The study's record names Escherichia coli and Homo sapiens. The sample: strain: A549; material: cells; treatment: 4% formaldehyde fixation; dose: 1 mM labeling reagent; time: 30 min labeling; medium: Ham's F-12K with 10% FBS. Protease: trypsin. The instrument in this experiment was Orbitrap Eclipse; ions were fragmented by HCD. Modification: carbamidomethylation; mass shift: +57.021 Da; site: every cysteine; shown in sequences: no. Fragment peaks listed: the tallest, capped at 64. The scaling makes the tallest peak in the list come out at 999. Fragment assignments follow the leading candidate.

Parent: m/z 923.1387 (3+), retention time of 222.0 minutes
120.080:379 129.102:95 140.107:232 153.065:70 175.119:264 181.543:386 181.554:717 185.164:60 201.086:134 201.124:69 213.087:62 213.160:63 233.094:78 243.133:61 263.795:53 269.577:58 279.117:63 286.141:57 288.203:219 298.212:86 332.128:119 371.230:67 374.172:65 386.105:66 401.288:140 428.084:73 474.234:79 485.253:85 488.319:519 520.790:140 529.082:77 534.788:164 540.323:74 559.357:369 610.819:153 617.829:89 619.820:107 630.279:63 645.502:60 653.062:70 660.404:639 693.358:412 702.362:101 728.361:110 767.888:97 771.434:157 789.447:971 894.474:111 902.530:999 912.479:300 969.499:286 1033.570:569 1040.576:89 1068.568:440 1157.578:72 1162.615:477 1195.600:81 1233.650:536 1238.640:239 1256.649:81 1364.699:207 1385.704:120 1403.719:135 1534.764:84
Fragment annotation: 902.530 = y8; 789.447 = y7; 660.404 = y6; 1033.570 = y9; 1233.650 = y11; 488.319 = y4; 1162.615 = y10; 1068.568 = b11; 693.358 = b14-H2O^2; 120.080 = imm(F); 559.357 = y5; 912.479 = b9; 969.499 = b10; 175.119 = y1; 1238.640 = b13-H2O; 288.203 = y2; 1364.699 = y12; 534.788 = b11^2; 771.434 = y7-H2O; 401.288 = y3; 1403.719 = b14; 201.086 = AE internal; 1385.704 = b14-H2O; 332.128 = MAE internal; 894.474 = b9-H2O; 728.361 = b8; 619.820 = b13-H2O^2; 702.362 = b14^2; 767.888 = b15^2; 129.102 = a2; 1040.576 = a11; 298.212 = LK(prop) internal; 485.253 = b10^2; 1534.764 = b15; 1256.649 = b13; 201.124 = SI internal; 374.172 = EML internal; 279.117 = FM internal; 243.133 = LE internal
Best hit: VGAGDSQLK(prop)GVSTFMAEMLETASILR
Estimated confidence: moderate
Observed mass: 2766.394 Da